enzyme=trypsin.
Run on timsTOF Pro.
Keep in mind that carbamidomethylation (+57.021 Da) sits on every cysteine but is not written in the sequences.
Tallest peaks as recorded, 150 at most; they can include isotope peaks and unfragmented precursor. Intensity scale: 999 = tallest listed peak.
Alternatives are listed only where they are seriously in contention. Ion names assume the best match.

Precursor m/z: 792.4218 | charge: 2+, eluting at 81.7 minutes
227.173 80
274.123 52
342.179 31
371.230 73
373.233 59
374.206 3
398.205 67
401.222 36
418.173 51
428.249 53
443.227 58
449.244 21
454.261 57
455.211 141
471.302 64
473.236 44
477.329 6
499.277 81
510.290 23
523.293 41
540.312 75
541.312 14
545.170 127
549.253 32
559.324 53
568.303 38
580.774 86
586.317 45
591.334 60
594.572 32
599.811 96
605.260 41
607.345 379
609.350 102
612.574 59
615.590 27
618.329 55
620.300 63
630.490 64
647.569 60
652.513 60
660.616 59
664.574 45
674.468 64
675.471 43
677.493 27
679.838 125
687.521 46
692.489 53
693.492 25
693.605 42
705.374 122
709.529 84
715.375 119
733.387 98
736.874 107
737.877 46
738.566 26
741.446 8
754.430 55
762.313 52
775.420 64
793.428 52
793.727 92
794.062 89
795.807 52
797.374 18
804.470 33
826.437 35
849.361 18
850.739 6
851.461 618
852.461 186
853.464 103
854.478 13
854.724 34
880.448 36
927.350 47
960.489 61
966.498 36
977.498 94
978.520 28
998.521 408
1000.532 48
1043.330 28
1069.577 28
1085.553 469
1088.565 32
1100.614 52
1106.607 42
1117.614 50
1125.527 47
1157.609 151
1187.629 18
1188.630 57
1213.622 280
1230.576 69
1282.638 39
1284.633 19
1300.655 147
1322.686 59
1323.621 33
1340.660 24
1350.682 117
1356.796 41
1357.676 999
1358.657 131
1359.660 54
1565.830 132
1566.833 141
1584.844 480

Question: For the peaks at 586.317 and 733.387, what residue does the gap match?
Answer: The gap amounts to 147.070; the matching residue is phenylalanine (F) at residue mass 147.068.

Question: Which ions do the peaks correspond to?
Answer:
  510.290 y4
  607.345 y5 +P
  851.461 y7 +PF
  998.521 y8 +F
  1085.553 y9 +S
  1213.622 y11 +GA
  1300.655 y12 +S
  1357.676 y13 +G
  227.173 b2 +LI
  371.230 b4 +GS
  428.249 b5 +G
  499.277 b6 +A
  586.317 b7 +S
  733.387 b8 +F
  977.498 b10 +PF
  1187.629 b12 +PL
  1350.682 b13 +Y
  1282.638 y12-H2O
  1340.660 y13-NH3
  568.303 b7-H2O
  715.375 b8-H2O
  342.179 PFP internal
  374.206 PLY internal
  618.329 PFPLY internal
  852.461 y7 isotope
  853.464 y7 2nd isotope

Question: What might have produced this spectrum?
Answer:
1) LIGSGASFPFPLYSK, probability 99%

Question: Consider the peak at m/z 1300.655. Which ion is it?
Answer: For m/z 1300.655, the assignment is y12: the last 12 residues (SGASFPFPLYSK), charge 1+.